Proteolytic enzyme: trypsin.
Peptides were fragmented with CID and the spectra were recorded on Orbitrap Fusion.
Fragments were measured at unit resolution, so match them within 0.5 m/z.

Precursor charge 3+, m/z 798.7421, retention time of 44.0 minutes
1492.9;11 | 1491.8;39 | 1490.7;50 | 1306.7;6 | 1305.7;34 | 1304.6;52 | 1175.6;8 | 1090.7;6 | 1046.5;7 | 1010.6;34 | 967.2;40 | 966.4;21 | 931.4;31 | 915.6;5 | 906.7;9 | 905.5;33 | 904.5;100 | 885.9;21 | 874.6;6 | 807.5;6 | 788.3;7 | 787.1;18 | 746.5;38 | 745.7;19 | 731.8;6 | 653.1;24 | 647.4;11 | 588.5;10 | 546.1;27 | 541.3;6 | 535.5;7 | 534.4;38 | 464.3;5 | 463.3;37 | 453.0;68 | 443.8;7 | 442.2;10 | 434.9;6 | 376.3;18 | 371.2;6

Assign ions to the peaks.
376.3 -> y(1) +K[+229.1629], 463.3 -> y(2) +S, 534.4 -> y(3) +A, 647.4 -> y(4) +I, 807.5 -> y(5) +C[+57.0215], 904.5 -> y(6) +P, 453.0 -> y(6) 2+, 1090.7 -> y(7) +W, 546.1 -> y(7) 2+, 442.2 -> b(2) +[+229.1629]-VI, 541.3 -> b(3) +V, 915.6 -> b(7), 1046.5 -> b(8) +M, 1175.6 -> b(9) +E, 588.5 -> b(9) 2+, 1304.6 -> b(10) +E, 653.1 -> b(10) 2+, 1490.7 -> b(11) +W, 745.7 -> b(11) 2+, 874.6 -> b(13) 2+ +PC[+57.0215], 931.4 -> b(14) 2+ +I, 966.4 -> b(15) 2+ +A, 464.3 -> y(2) 13C, 535.5 -> y(3) 13C, 905.5 -> y(6) 13C, 1305.7 -> b(10) 13C, 1491.8 -> b(11) 13C

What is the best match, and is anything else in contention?
#1 [+229.1629]-VIVDGSDMEEWPC[+57.0215]IASK[+229.1629], probability 99%

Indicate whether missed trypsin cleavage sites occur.
Zero.

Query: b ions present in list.
b2, b3, b7, b8, b9, b10, b11, b13, b14 and b15.